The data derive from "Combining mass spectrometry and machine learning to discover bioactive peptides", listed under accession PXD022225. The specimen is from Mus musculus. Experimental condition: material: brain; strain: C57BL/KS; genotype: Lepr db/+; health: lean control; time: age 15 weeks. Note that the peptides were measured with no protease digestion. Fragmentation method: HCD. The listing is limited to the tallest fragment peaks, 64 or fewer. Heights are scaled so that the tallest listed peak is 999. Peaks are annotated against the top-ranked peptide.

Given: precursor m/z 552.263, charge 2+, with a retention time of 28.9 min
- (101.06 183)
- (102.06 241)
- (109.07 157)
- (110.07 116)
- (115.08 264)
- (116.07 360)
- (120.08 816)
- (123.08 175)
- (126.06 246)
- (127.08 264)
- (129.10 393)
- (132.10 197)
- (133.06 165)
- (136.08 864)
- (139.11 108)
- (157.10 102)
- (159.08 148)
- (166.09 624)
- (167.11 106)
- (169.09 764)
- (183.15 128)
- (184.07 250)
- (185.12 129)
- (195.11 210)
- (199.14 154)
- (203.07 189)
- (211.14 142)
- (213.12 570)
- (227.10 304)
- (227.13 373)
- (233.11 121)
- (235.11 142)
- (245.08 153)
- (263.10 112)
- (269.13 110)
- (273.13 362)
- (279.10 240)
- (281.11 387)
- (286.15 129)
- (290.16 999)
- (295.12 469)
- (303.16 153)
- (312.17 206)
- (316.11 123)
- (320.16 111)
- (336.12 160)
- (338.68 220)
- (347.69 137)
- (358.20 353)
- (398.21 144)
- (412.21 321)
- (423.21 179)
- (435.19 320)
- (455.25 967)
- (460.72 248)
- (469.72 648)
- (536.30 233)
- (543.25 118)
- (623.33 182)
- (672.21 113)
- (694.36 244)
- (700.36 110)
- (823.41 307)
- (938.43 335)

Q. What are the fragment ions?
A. 166.09 y1 +F, 281.11 y2 +D, 286.15 b2 +ER, 423.21 b3 +H, 536.30 b4 +L, 623.33 b5 +S, 312.17 b5(2+), 694.36 b6 +A, 347.69 b6(2+), 823.41 b7 +E, 412.21 b7(2+), 938.43 b8 +D, 469.72 b8(2+), 263.10 y2-H2O, 269.13 b2-NH3, 303.16 b5-H2O(2+), 338.68 b6-H2O(2+), 460.72 b8-H2O(2+), 102.06 a1, 543.25 prec-H2O(2+), 316.11 internal AED, 110.07 H immonium, 120.08 F immonium

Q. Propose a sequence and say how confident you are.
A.
1. ERHLSAEDF 99%

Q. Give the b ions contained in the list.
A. b2, b3, b4, b5, b6, b7 and b8.

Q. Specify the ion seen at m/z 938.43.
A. m/z: 938.43 | Ion: b8 | Description: the first 8 residues (ERHLSAED), charge 1+